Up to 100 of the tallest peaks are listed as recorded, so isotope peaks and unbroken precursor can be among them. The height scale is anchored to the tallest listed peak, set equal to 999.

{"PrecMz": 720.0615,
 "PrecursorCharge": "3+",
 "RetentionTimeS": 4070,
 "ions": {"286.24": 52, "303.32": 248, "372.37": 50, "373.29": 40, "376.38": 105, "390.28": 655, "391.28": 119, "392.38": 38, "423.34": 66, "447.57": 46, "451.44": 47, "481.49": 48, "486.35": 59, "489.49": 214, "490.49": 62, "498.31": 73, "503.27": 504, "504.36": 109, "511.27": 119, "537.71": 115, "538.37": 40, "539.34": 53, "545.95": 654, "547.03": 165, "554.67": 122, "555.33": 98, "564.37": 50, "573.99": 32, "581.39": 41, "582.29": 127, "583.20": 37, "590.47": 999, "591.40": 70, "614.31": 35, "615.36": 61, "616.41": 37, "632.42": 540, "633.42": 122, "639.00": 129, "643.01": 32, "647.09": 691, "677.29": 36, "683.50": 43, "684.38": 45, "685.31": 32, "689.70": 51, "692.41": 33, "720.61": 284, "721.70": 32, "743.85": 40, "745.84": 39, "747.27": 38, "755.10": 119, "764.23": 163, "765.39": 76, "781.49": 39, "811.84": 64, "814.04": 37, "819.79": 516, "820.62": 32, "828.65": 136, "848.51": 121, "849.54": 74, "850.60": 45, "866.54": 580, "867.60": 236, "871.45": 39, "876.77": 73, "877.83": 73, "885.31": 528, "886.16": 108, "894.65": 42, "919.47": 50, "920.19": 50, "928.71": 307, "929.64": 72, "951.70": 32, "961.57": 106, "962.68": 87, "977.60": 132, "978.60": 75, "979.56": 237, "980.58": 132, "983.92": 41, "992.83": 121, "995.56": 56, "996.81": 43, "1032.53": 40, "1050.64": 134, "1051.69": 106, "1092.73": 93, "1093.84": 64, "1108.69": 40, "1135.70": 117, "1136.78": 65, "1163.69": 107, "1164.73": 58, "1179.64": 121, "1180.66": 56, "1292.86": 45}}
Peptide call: [iTRAQ8plex]-AYP[Oxidation]ELTLAIFSEISQR
Certainty: favoured
Measured neutral mass: 2157.163 Da
Fragment assignments:
590.47: b8(2+)
647.09: b9(2+)
390.28: y3
866.54: y7
632.42: y5
885.31: b13(2+)
819.79: b12-18(2+)
503.27: y4
928.71: b14(2+)
303.32: y2
979.56: y8
867.60: y7 M+1
764.23: b11(2+)
828.65: b12(2+)
1050.64: y9
977.60: b6-18
980.58: y8 M+1
582.29: y10(2+)
633.42: y5 M+1
992.83: b15(2+)
848.51: y7-18
1179.64: b8
391.28: y3 M+1
755.10: b11-18(2+)
504.36: y4 M+1
1163.69: y10
961.57: y8-18
1051.69: y9 M+1
376.38: b1
978.60: b6-18 M+1
615.36: y5-17
486.35: y4-17
1164.73: y10 M+1
995.56: b6
1180.66: b8 M+1
539.34: b2
286.24: y2-17
1292.86: b9
894.65: b5
1108.69: b7
781.49: b4

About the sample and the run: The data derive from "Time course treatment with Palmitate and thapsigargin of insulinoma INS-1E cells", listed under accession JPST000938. This sample is of Rattus rattus origin. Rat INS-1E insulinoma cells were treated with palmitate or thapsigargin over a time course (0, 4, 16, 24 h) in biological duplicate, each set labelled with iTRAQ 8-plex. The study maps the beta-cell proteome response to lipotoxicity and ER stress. Sample conditions: material: INS-1E insulinoma cells; strain: INS-1E. enzyme=trypsin. Acquisition: CID on LTQ Orbitrap Velos. Expect fragment mass errors of up to 0.5 m/z.